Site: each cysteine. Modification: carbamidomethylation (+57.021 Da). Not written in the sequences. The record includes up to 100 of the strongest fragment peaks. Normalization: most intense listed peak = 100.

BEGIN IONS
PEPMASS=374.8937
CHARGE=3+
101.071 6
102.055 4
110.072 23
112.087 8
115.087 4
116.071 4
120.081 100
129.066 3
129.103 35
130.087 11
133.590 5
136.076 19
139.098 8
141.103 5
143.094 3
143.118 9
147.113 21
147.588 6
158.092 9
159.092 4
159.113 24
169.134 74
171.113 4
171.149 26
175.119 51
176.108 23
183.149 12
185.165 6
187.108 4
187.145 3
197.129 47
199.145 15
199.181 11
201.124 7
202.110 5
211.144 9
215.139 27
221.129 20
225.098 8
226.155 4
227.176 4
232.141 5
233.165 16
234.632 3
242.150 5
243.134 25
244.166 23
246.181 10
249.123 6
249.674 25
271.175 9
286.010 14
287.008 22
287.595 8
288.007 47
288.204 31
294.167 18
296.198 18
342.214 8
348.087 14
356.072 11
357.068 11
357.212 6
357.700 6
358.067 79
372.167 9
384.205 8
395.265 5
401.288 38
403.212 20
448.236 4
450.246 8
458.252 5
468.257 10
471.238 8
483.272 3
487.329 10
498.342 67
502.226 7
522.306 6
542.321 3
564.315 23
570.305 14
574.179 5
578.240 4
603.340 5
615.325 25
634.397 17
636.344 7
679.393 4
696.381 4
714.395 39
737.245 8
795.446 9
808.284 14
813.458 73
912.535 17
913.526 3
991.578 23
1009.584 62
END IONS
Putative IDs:
#1 IPVVVFHSPK (prob. 0.99)
Modified residues: none | Chemical formula: C55H87N13O12 | Theoretical neutral mass: 1121.6597 Da | Mass error: -0.4 ppm | Cleavages seen: 8 of 9 | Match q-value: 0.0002 | Source protein: Chaperone protein DNAJ, putative (Tb07.29K4.130, Q57VU5) | Residues: 537-546 | Order not fixed by the main ion series: H7-S8
Annotation: y1 (147.113), y2 (244.166), y4 (468.257), y4^2 (234.632), y5 (615.325), y6 (714.395), y6^2 (357.700), y7 (813.458), y8 (912.535), y9 (1009.584), b2 (211.144), y1-H2O (129.103), y1-NH3 (130.087), y2-H2O (226.155), y4-H2O (450.246), y6-H2O (696.381), y7-H2O (795.446), y9-H2O (991.578), a2 (183.149), internal-PVV (296.198), internal-FHS (372.167), internal-VFH (384.205), internal-PVVV (395.265), internal-VFHS (471.238), internal-VVFH (483.272), internal-PVVVFH (679.393), imm H (110.072), imm F (120.081)

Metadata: Source organism: Trypanosoma brucei. Sample conditions: material: cells; time: bloodstream form. The proteins underwent trypsin digestion. The measurements were made on Q Exactive. Charge deconvolution was applied to those fragments whose charge was readable.